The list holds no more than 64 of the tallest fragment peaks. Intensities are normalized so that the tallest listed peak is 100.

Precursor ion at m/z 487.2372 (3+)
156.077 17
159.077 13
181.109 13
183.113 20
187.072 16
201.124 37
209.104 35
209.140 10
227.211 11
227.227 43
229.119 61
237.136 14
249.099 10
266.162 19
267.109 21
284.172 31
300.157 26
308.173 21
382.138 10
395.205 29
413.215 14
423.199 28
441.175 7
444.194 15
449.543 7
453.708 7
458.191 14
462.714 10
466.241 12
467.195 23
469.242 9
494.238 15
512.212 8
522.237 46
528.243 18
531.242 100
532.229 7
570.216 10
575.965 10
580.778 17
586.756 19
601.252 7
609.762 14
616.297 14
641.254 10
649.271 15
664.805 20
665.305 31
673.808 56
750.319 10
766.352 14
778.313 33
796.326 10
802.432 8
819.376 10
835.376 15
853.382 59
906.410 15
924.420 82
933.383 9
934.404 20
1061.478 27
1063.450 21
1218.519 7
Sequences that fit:
  IDAVHASTHDEHK [very strong]
Calculated mass: 1458.6852 Da
Mass error: +3.2 ppm
Explained intensity: 70%
Cleavages seen: 11 of 12
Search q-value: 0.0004
Source protein: PAT1 homolog 2 (patl2, E7FAC4)
Location: 451-463
Protein's organism: Danio rerio
Termini: one end was not made by the enzyme
Order not fixed by the main ion series: H12-K13
Peak labels:
156.077 17 n/a
159.077 13 AS internal
181.109 13 HA-28 internal
183.113 20 n/a
187.072 16 DA internal
201.124 37 a2
209.104 35 HA internal
209.140 10 VH-28 internal
227.211 11 n/a
227.227 43 n/a
229.119 61 b2
237.136 14 VH internal
249.099 10 EH-18 internal
266.162 19 y2-18
267.109 21 EH internal
284.172 31 y2
300.157 26 b3
308.173 21 AVH internal
382.138 10 HDE internal
395.205 29 y3-18
413.215 14 y3
423.199 28 DAVH internal
441.175 7 STHD internal
444.194 15 n/a
449.543 7 y12^3+
453.708 7 y8-18^2+
458.191 14 n/a
462.714 10 y8^2+
466.241 12 n/a
467.195 23 n/a
469.242 9 n/a
494.238 15 n/a
512.212 8 n/a
522.237 46 y9-18^2+
528.243 18 y4
531.242 100 y9^2+
532.229 7 n/a
570.216 10 n/a
575.965 10 n/a
580.778 17 y10^2+
586.756 19 n/a
601.252 7 n/a
609.762 14 n/a
616.297 14 y11^2+
641.254 10 n/a
649.271 15 n/a
664.805 20 y12-18^2+
665.305 31 y5
673.808 56 y12^2+
750.319 10 n/a
766.352 14 y6
778.313 33 n/a
796.326 10 n/a
802.432 8 n/a
819.376 10 n/a
835.376 15 y7-18
853.382 59 y7
906.410 15 y8-18
924.420 82 y8
933.383 9 n/a
934.404 20 n/a
1061.478 27 y9
1063.450 21 n/a
1218.519 7 n/a

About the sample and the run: Origin (species): Danio rerio. The sample was digested using trypsin. Ions fragmented via HCD.